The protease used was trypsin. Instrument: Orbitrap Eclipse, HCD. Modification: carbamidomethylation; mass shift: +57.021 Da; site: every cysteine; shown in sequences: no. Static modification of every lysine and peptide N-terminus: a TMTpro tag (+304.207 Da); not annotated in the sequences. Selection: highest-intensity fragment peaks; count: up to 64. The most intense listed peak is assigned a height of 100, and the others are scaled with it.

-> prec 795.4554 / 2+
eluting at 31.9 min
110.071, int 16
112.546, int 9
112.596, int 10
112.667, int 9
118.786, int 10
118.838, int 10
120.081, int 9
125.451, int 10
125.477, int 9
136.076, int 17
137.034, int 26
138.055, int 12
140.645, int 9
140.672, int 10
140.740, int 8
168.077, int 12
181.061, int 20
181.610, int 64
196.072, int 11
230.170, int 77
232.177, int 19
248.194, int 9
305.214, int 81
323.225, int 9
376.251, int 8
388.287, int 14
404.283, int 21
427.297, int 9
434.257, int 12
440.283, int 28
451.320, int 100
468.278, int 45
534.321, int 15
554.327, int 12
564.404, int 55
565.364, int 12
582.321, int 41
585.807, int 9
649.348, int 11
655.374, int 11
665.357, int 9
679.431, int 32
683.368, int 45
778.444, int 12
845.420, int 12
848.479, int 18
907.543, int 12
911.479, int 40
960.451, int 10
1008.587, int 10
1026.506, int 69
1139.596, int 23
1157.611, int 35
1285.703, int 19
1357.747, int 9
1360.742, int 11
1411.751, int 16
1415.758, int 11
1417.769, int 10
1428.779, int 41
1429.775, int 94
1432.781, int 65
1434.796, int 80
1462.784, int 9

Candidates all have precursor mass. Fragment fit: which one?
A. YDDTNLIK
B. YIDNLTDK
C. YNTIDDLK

Option C: YNTIDDLK.

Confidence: 0.99
Fragment matches: 451.320 y1 | 564.404 y2 | 679.431 y3 | 907.543 y5 | 1008.587 y6 | 468.278 b1 | 582.321 b2 | 683.368 b3 | 911.479 b5 | 1026.506 b6 | 1139.596 b7 | 665.357 b3-H2O | 778.444 b4-H2O | 440.283 a1 | 554.327 a2 | 655.374 a3 | 136.076 immonium Y | 305.214 cleaved tag